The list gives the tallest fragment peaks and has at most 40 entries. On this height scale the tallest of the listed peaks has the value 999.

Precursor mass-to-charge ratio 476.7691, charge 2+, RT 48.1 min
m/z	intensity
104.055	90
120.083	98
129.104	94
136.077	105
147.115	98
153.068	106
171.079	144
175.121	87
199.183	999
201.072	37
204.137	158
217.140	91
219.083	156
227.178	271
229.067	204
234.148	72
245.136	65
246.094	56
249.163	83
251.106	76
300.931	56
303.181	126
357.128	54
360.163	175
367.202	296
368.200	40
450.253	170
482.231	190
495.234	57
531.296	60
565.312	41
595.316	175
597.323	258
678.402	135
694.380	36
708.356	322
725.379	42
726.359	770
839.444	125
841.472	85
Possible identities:
1. LIMLDYGK (firm, 99%)
Molecular formula: C44H73N9O12S; Intensity explained: 59%; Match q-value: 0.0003; Order taken from the database: none
Peak labels:
  199.18 a(2)
  726.36 y(6)
  367.20 y(3)
  227.18 b(2)
  482.23 y(4)
  360.16 int. MLD
  595.32 y(5)
  204.14 y(2)
  839.44 y(7)
  136.08 imm Y
  147.12 y(1)
  129.10 y(1)-H2O
  217.14 int. IM-CO
  104.06 imm M
  245.14 int. IM

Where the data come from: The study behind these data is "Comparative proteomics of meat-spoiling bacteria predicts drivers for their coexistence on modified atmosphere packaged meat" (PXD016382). The sample: material: bacterial cells; medium: meat simulation medium; time: exponential growth phase. The proteins underwent trypsin digestion. Run on Q Exactive HF-X, fragmented with HCD.